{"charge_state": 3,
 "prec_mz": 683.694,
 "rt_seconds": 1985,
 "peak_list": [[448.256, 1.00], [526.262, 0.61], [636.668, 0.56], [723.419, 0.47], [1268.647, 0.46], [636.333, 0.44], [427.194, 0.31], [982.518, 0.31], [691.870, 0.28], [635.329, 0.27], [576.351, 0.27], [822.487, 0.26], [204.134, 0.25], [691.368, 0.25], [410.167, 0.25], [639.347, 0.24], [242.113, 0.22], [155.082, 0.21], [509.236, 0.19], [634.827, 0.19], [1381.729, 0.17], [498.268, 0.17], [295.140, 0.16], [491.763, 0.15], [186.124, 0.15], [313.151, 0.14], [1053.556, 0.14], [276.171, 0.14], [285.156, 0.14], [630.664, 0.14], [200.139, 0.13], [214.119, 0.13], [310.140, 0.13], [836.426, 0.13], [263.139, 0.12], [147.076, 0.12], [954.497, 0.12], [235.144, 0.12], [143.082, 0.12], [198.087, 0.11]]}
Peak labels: y4 (448.256) | internal-PGSANV (526.262) | y19 3+ isotope (636.668) | y6 (723.419) | y12 (1268.647) | y19 3+ (636.333) | internal-PGSAN (427.194) | y8 (982.518) | y13 2+ isotope (691.870) | y12 2+ isotope (635.329) | y5 (576.351) | y7 (822.487) | y2 (204.134) | y13 2+ (691.368) | internal-PGS (242.113) | internal-PG (155.082) | y12 2+ (634.827) | y13 (1381.729) | y8 2+ (491.763) | y2-H2O (186.124) | internal-APGS (313.151) | y9 (1053.556) | internal-FK (276.171) | internal-ANV (285.156) | internal-NV (214.119) | b2 (143.082)
Leading candidate: AAPGSANVIGGTAC[+57.0215]VFKPFGK, 0.99
PTMs: carbamidomethylation on C14
Molecular formula: C92H145N25O26S
Matched intensity: 78%
Cleavages seen: 10 of 20
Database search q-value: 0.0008
From protein: Dihydroorotase (COPRO5265_0356, B5Y7H5)
Position in protein: 115-135
Taxon: Coprothermobacter proteolyticus
Precursor neutral mass: 2048.060 Da
Termini: one end was not made by the enzyme

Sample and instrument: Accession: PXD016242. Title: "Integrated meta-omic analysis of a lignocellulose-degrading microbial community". Experimental condition: organism: SEM1b microbial consortium (Ruminiclostridium thermocellum, Coprothermobacter proteolyticus, Methanothermobacter thermautotrophicus and others); material: cells from culture; medium: spruce cellulose medium; time: 38 h. Digestion of the proteins employed trypsin. Fragmentation: HCD; instrument: Q Exactive.